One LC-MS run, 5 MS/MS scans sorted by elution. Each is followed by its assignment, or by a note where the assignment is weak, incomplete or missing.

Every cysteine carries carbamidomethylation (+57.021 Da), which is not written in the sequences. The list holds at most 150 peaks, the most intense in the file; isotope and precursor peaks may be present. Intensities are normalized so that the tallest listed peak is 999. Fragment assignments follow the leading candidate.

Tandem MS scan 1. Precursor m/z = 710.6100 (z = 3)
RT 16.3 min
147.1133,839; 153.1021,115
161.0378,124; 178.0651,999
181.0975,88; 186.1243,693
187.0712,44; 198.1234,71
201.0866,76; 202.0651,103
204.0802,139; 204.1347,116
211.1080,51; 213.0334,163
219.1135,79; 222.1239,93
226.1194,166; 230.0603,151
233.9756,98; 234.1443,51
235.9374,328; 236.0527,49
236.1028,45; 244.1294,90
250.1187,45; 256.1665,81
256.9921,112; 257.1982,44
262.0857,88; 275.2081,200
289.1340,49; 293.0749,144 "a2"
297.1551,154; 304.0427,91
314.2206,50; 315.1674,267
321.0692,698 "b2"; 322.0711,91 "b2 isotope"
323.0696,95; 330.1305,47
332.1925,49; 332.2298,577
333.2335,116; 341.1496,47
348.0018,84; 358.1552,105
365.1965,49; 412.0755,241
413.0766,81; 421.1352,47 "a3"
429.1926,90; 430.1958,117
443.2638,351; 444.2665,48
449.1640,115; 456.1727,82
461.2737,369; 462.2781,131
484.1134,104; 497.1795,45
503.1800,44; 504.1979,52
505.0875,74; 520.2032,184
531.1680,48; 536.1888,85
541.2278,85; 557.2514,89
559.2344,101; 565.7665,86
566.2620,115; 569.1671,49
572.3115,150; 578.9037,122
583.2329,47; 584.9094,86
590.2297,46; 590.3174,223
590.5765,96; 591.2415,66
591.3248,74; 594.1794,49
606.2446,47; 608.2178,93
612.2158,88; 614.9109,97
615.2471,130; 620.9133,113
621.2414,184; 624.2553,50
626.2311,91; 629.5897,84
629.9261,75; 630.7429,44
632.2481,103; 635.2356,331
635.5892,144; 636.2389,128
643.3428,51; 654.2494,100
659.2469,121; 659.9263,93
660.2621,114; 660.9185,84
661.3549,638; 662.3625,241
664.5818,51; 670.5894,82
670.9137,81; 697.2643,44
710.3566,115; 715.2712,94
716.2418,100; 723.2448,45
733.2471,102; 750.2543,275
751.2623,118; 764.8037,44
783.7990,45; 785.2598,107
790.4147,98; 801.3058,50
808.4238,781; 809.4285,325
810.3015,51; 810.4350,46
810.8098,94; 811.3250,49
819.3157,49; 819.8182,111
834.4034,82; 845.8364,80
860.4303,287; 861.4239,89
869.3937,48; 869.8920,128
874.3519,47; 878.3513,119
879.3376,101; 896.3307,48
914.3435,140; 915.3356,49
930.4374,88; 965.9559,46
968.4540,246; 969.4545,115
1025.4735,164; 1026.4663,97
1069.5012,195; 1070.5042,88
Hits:
- CCQGQEQEVCFAEEGQK(carb) (confidence 35%)
- (carb)-CCQGQEQEVCFAEEGQK (confidence 25%)
Positional isomers that this scan does not fully resolve.

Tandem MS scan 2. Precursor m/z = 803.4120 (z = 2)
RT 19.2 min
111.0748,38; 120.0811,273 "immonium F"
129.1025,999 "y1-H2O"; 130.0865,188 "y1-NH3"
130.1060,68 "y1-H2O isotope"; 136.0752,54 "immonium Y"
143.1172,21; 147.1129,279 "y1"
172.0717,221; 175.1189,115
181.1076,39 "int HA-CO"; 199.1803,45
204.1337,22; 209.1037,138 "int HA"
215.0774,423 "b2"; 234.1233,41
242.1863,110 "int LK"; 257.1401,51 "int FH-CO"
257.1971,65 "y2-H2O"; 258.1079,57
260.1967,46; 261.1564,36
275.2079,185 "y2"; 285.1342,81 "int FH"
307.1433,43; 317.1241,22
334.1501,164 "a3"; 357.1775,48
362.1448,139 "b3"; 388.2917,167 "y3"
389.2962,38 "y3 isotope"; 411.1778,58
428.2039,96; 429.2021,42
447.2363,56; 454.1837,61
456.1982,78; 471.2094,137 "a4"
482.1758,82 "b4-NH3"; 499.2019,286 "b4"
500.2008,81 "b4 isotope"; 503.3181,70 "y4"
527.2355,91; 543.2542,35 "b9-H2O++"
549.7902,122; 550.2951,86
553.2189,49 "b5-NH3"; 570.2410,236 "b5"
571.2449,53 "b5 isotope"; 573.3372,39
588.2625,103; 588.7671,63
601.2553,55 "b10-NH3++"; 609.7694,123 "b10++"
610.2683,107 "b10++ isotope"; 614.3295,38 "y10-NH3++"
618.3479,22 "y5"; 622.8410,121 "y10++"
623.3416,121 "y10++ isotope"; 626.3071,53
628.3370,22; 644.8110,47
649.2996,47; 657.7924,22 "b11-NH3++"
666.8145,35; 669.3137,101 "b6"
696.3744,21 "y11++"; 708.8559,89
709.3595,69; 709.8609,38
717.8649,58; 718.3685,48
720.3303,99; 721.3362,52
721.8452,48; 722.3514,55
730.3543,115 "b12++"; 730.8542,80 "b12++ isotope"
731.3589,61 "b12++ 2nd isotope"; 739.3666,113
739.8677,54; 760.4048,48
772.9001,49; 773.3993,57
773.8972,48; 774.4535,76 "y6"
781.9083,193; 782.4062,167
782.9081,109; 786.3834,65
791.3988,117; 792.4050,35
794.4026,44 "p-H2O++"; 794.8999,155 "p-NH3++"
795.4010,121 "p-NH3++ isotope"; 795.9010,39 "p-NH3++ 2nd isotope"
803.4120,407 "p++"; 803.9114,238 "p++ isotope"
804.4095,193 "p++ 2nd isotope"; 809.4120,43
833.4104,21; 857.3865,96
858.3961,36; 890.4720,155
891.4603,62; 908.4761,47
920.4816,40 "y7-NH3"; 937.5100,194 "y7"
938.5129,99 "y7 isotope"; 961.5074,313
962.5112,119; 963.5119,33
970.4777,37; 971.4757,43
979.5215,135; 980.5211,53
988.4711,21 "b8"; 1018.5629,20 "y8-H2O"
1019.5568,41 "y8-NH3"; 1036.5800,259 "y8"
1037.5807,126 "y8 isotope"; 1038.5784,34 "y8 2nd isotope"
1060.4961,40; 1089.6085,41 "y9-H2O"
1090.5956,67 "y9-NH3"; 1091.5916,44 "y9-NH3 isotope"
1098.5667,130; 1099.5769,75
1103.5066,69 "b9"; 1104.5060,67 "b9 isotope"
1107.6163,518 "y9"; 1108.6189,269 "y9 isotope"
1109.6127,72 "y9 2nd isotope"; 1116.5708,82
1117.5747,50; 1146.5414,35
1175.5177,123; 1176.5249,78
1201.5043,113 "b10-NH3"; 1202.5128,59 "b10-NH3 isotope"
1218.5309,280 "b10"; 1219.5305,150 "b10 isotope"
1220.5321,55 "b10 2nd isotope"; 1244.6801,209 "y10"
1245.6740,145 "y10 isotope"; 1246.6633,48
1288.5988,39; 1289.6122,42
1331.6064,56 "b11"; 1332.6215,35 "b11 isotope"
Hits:
- (carb)-GNFHAVYRDDLKK (confidence 99%)
Modifications: carbamylation on the N-terminus | Theoretical neutral mass: 1604.8059 Da | Backbone bonds with an ion: 11 of 12 | Order taken from the database: G1-N2

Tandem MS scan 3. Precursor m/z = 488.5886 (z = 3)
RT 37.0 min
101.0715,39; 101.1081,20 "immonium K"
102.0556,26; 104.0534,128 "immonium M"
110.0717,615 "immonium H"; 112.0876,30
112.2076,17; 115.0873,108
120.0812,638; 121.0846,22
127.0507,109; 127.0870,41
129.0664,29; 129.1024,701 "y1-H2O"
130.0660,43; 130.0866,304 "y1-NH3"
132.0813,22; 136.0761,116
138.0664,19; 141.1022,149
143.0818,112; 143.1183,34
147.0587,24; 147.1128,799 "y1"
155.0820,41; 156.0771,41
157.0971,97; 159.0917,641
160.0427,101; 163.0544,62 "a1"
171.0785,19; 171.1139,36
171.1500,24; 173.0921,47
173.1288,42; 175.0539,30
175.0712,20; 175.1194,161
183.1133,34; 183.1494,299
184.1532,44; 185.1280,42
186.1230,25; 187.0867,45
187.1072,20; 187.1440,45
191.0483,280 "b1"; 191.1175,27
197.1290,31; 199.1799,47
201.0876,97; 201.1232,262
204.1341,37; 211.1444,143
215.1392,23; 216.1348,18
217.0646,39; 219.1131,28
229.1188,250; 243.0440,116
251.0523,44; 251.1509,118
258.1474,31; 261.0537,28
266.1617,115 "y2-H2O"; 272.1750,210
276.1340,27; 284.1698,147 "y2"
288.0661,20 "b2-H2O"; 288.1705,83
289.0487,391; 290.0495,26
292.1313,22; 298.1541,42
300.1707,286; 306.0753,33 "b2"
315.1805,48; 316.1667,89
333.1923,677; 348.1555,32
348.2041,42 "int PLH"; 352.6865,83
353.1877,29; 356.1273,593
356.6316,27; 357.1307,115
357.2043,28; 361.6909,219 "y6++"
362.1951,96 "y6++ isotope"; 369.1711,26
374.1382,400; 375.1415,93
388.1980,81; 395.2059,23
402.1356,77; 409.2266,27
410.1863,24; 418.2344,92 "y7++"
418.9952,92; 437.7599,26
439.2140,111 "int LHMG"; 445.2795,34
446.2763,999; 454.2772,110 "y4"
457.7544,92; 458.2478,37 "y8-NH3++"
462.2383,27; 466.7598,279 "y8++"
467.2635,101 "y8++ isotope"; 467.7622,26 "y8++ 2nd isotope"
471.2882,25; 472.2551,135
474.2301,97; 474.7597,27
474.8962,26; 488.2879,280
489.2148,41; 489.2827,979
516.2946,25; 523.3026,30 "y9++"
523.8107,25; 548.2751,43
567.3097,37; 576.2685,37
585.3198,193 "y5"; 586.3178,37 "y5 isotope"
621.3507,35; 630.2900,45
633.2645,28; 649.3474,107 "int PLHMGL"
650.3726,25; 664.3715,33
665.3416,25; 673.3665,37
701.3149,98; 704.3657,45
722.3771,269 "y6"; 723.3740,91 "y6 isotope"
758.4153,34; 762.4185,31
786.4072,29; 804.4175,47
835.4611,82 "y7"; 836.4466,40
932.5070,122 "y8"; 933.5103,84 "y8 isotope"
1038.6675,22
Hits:
- (carb)-M(ox)DLLPLHMGLHK (confidence 99%)
Modifications: carbamylation on the N-terminus and oxidation on M1 | Theoretical neutral mass: 1462.7425 Da | Backbone bonds with an ion: 10 of 11 | Order taken from the database: G9-L10

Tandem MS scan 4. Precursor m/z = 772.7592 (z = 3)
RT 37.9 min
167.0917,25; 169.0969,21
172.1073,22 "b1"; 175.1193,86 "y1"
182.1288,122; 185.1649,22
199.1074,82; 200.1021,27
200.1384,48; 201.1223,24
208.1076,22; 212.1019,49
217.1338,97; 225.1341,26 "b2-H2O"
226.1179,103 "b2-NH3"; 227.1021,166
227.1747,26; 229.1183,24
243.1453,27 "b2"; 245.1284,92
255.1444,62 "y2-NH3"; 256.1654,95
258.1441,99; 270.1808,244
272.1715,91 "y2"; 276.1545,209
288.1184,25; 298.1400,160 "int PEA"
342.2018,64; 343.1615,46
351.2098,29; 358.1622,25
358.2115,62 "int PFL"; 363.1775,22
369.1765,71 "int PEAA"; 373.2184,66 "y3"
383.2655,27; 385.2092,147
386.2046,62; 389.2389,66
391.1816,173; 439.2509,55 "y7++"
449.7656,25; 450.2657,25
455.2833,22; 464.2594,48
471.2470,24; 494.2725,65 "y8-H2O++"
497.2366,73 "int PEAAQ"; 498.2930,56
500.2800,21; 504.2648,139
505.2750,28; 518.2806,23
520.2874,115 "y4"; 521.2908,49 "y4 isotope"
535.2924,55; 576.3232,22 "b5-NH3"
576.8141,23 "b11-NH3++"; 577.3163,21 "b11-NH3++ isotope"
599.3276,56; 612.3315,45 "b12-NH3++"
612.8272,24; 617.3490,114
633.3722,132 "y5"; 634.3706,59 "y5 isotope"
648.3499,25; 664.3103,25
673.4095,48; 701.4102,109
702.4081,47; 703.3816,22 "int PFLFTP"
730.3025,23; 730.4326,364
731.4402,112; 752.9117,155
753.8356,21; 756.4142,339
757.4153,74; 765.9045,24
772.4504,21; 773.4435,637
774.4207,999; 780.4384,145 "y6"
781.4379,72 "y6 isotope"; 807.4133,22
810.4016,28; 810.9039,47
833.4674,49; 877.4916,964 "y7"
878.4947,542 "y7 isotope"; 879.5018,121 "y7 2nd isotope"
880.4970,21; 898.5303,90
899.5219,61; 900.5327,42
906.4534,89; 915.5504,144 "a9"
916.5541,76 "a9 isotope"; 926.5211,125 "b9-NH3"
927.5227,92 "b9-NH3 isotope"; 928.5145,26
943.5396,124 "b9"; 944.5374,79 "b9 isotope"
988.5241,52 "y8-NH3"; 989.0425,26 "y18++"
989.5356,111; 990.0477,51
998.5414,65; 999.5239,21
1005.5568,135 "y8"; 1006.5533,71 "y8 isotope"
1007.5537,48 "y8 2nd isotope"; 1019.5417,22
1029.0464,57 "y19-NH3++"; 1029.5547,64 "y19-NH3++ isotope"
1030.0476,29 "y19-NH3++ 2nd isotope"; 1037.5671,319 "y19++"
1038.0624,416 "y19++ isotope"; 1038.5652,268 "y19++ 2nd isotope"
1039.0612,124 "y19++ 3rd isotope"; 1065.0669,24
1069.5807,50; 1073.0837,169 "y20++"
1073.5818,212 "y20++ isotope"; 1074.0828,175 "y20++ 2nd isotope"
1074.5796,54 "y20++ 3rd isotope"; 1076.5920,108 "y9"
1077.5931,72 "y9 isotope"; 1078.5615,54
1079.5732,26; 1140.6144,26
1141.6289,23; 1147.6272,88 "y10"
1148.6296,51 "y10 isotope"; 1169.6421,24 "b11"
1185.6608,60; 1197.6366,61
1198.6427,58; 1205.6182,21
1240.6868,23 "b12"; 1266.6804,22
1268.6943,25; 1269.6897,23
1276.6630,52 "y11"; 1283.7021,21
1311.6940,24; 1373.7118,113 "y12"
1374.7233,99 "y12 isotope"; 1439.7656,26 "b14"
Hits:
- (carb)-KAPPRPGPVPEAAQPFLFTPR (confidence 99%)
Modifications: carbamylation on the N-terminus | Theoretical neutral mass: 2315.2539 Da | Backbone bonds with an ion: 15 of 20 | Order taken from the database: P4-V9

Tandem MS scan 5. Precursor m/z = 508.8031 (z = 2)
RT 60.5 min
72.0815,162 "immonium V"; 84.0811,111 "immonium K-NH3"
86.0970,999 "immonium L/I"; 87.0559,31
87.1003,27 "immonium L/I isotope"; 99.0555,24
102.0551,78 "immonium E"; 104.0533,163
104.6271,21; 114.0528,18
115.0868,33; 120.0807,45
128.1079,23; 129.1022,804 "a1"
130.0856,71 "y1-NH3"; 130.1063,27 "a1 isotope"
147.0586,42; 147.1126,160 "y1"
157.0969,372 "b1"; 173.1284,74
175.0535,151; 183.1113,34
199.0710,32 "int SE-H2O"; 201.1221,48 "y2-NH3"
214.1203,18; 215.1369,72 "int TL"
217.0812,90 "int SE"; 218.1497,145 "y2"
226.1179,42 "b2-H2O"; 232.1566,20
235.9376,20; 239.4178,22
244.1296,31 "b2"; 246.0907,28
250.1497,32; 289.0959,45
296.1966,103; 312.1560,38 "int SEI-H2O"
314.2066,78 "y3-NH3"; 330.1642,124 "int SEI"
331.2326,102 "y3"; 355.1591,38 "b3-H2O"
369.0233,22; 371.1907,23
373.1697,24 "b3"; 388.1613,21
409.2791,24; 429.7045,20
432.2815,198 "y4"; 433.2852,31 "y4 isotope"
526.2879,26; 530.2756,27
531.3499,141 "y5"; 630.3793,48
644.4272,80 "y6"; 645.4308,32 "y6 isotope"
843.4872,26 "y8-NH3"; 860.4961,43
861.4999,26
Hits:
- (carb)-LSEIVTLAK (confidence 99%)
Modifications: carbamylation on the N-terminus | Theoretical neutral mass: 1015.5914 Da | Backbone bonds with an ion: 8 of 8 | Order taken from the database: none

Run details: Source organism: Homo sapiens. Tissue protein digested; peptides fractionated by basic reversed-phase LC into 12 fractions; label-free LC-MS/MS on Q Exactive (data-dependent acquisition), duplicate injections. Experimental condition: material: lung tissue; clinical group: lung squamous cell carcinoma tumor; method: label-free LC-MS/MS, Q Exactive, basic reversed-phase fractionation; fraction: bRPLC fraction 12. The peptides come from proteins digested with trypsin. Fragmentation = HCD.